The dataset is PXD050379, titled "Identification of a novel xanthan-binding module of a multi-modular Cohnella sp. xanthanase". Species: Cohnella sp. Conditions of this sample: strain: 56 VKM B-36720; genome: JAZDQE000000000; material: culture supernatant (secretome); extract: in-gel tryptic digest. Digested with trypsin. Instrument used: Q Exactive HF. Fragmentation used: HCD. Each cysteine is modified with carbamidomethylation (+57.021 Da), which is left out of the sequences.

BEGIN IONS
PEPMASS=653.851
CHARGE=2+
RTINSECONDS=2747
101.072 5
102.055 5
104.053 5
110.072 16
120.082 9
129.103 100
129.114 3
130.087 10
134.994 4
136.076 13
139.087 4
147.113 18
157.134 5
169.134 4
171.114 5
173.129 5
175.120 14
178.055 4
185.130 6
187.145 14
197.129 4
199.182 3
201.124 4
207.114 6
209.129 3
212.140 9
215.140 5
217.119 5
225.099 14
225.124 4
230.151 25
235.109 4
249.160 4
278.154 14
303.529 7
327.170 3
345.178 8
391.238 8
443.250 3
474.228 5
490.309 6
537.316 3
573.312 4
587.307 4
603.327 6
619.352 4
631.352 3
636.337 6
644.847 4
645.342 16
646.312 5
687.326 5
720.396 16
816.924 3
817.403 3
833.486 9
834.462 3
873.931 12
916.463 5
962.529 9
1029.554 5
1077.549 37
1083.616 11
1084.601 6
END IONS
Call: TKDEITEVLMK 99%
Elemental formula: C56H99N13O20S
Calculated monoisotopic mass: 1305.6850 Da
Matched intensity: 63%
Cleavages seen: 10 of 10
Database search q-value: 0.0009
From protein: DNA-directed RNA polymerase subunit beta' (rpoC, A0ABT6T964)
Position in protein: 709-719
Measured neutral mass: 1305.687 Da
Residues the ladder does not order: none
Annotated peaks:
| m/z | ion |
|---|---|
| 147.11 | y1 |
| 278.15 | y2 |
| 391.24 | y3 |
| 490.31 | y4 |
| 619.35 | y5 |
| 720.40 | y6 |
| 833.49 | y7 |
| 962.53 | y8 |
| 1077.55 | y9 |
| 603.33 | y10 2+ |
| 230.15 | b2 |
| 345.18 | b3 |
| 474.23 | b4 |
| 587.31 | b5 |
| 817.40 | b7 |
| 916.46 | b8 |
| 1029.55 | b9 |
| 129.10 | y1-H2O |
| 130.09 | y1-NH3 |
| 212.14 | b2-H2O |
| 327.17 | b3-H2O |
| 644.85 | precursor-H2O 2+ |
| 645.34 | precursor-NH3 2+ |
| 187.15 | internal IT-CO |
| 197.13 | internal IT-H2O |
| 215.14 | internal IT |
| 443.25 | internal ITEV |
| 102.06 | Imm-E |
| 104.05 | Imm-M |